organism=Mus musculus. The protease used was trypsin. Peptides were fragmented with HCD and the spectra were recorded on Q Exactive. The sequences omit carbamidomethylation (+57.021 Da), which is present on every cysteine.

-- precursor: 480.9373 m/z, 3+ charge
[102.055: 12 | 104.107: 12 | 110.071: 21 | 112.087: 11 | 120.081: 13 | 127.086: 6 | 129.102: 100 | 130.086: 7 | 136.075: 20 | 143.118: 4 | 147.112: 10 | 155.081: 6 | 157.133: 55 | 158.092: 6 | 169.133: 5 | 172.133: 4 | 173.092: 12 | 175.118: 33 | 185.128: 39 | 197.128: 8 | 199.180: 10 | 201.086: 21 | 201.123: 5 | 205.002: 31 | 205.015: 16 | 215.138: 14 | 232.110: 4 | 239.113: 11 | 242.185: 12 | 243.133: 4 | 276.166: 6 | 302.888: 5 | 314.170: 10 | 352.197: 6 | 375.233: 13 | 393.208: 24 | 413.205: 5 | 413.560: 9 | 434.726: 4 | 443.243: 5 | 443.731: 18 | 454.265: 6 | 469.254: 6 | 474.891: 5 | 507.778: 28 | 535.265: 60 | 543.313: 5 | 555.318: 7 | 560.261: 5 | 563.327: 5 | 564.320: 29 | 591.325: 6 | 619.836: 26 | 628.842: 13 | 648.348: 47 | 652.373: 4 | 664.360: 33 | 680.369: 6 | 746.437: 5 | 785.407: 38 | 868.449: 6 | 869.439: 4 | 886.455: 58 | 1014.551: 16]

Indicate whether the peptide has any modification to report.
No, none.

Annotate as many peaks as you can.
y1 +R (175.118) | y2 +T (276.166) | y3 +V (375.233) | y4 +C (535.265) | y5 +I (648.348) | y6 +H (785.407) | y6²⁺ (393.208) | y7 +T (886.455) | y7²⁺ (443.731) | y8 +K (1014.551) | y8²⁺ (507.778) | y9²⁺ +L (564.320) | y10²⁺ +E (628.842) | y11²⁺ +A (664.360) | y11³⁺ (443.243) | b2 +LA (185.128) | b3 +E (314.170) | y1-NH3 (158.092) | y7-H2O (868.449) | y7-H2O²⁺ (434.726) | y9-H2O²⁺ (555.318) | y10-H2O²⁺ (619.836) | a2 (157.133) | internal AE-CO (173.092) | internal AE (201.086) | internal VT (201.123) | internal EL-CO (215.138) | internal TH (239.113) | internal LK (242.185) | internal EL (243.133) | internal THI (352.197) | imm(E) (102.055) | imm(H) (110.071) | imm(R-NH3) (112.087)

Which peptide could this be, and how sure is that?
{"LAELKTHICVTR": "almost certain"}